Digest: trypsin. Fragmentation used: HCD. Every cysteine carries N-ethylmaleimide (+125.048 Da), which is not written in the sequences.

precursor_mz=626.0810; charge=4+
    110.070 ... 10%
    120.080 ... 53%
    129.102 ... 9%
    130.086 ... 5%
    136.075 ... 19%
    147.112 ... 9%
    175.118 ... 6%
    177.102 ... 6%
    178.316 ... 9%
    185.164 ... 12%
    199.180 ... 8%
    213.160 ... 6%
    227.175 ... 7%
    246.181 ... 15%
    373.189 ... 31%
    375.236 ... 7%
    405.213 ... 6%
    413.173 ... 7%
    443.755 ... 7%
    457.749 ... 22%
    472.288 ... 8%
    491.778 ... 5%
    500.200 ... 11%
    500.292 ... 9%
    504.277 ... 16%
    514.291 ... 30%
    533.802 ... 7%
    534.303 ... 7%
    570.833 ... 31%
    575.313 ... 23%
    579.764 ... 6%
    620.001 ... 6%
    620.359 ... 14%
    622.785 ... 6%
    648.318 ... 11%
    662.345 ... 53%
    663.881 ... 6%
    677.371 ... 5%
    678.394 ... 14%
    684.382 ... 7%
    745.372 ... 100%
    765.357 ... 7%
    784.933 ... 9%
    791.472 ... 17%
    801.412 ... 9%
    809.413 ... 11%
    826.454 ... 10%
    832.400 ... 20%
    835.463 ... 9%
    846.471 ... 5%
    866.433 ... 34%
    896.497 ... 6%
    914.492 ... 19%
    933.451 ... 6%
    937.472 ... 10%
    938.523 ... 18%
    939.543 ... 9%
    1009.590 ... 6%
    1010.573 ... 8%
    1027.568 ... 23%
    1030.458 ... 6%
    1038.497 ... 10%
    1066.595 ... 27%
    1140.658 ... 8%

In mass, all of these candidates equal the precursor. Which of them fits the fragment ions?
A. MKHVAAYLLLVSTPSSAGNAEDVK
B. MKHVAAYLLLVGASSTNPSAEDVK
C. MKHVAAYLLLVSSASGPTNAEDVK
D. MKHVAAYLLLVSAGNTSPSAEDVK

MKHVAAYLLLVSAGNTSPSAEDVK, listed as D. Ion types: b and y; matched: 11 for A, 13 for B, 11 for C and 17 for D.

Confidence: almost certain
Peak labels: {"745.372": "y7", "373.189": "y7(2+)", "570.833": "b10(2+)", "514.291": "b9(2+)", "1027.568": "b9", "457.749": "b8(2+)", "832.400": "y8", "914.492": "b8", "136.075": "imm Y", "246.181": "y2", "185.164": "LV-CO internal", "500.200": "PSAED internal", "648.318": "y6", "826.454": "b16-H2O(2+)", "110.070": "imm H", "147.112": "y1", "129.102": "y1-H2O", "801.412": "b7", "784.933": "b15(2+)", "835.463": "b16(2+)", "199.180": "LL-CO internal", "1140.658": "b10", "227.175": "LL internal", "663.881": "b12(2+)", "579.764": "y12-NH3(2+)", "622.785": "y13-H2O(2+)", "213.160": "LV internal", "1030.458": "y10-NH3", "405.213": "VAAY internal", "933.451": "y9", "130.086": "y1-NH3"}